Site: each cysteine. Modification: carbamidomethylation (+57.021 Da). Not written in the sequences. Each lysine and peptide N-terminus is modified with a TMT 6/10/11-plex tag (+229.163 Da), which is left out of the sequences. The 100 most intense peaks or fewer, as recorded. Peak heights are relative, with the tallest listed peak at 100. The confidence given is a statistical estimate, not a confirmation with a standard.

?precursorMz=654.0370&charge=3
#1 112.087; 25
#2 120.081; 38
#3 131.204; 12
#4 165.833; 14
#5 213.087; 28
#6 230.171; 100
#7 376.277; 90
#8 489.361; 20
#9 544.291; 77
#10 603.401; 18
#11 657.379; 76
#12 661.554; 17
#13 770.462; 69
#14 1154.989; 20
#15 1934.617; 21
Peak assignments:
- y1 +K, 376.277
- y2 +I, 489.361
- y3 +N, 603.401
- b3 +AEN, 544.291
- b4 +L, 657.379
- b5 +L, 770.462
- cleaved tag, 230.171
First choice: AENLLLDNNMNIK
Confidence in the match: confident, 99%
Lower-ranked matches: n/a
Error: +1.4 ppm | Intensity explained: 72% | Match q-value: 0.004 | From protein: Serine/threonine-protein kinase SIK2 (SIK2, Q9H0K1) | Position in protein: 145-157 | Order not fixed by the main ion series: A1-N3, L6-M10

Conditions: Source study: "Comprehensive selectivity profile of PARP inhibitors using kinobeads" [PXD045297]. Sample organism: Homo sapiens. Proteolysis was carried out with trypsin.